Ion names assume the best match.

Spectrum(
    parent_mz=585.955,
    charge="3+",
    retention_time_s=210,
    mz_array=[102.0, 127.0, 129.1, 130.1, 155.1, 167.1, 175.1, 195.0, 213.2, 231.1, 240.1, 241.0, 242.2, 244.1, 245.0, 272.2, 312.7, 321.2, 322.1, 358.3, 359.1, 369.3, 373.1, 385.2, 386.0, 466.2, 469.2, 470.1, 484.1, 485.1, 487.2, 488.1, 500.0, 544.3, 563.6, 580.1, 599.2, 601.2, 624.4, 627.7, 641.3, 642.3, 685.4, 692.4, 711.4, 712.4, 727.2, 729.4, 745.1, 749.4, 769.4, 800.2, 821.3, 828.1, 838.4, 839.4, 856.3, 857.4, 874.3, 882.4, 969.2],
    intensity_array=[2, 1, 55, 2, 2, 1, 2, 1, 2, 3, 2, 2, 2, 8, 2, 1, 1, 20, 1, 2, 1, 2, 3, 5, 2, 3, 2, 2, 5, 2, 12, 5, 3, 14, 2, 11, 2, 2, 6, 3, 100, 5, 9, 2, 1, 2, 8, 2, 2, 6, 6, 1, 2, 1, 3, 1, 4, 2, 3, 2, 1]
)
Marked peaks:
- 175.1: y_1
- 231.1: a_2
- 241.0: b_2-H2O
- 244.1: y_4^2
- 321.2: y_6^2
- 385.2: y_7^2
- 469.2: y_4-H2O
- 487.2: y_4
- 488.1: y_4+i
- 544.3: y_5
- 580.1: precursor-H2O^3
- 624.4: y_6-NH3
- 641.3: y_6
- 642.3: y_6+i
- 685.4: y_12^2
- 727.2: b_6-H2O
- 749.4: y_13^2
- 769.4: y_7
- 856.3: b_7-H2O
- 857.4: b_7-H2O+i
- 874.3: b_7
Matches:
1. EEKDQDELKPGPTNR | 0.99
Modified residues: none; Chemical formula: C72H118N22O29; Monoisotopic mass: 1754.8435 Da; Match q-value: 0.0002; Measured neutral mass: 1754.843 Da

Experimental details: Protease: trypsin. Instrument | Orbitrap Fusion Lumos. Low-resolution MS/MS; allow 0.5 m/z on fragment masses.